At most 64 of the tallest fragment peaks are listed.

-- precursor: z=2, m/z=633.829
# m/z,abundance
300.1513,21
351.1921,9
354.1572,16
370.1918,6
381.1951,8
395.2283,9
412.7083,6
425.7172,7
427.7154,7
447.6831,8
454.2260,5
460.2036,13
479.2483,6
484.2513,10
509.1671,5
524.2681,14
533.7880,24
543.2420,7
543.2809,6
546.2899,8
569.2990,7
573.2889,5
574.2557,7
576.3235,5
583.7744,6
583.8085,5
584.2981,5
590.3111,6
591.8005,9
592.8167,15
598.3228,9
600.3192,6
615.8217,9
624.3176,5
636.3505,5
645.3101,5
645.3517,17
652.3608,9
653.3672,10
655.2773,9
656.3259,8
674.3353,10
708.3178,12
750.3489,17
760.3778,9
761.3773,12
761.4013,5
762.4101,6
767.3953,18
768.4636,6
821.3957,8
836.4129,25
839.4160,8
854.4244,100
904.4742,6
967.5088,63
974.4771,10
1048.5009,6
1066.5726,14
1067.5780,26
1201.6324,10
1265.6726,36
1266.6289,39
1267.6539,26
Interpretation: AEVISDKETFK - near certain
Mods: none
Chemical formula: C56H91N13O20
Monoisotopic mass: 1265.6503 Da
Bonds covered: 8 of 10
Precursor neutral mass: 1265.643 Da
Residues the ladder does not order: T9-K11
Marked peaks:
y3 +TFK	395.2283
y4 +E	524.2681
y5 +K	652.3608
y6 +D	767.3953
y7 +S	854.4244
y7^2+	427.7154
y8 +I	967.5088
y8^2+	484.2513
y9 +V	1066.5726
y9^2+	533.7880
y10^2+ +E	598.3228
b3 +AEV	300.1513
y7-18	836.4129
int(SDKE)	460.2036

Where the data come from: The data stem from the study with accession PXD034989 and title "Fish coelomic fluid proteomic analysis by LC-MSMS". The peptides come from proteins digested with trypsin. The mass spectrometer used for acquisition was timsTOF Pro.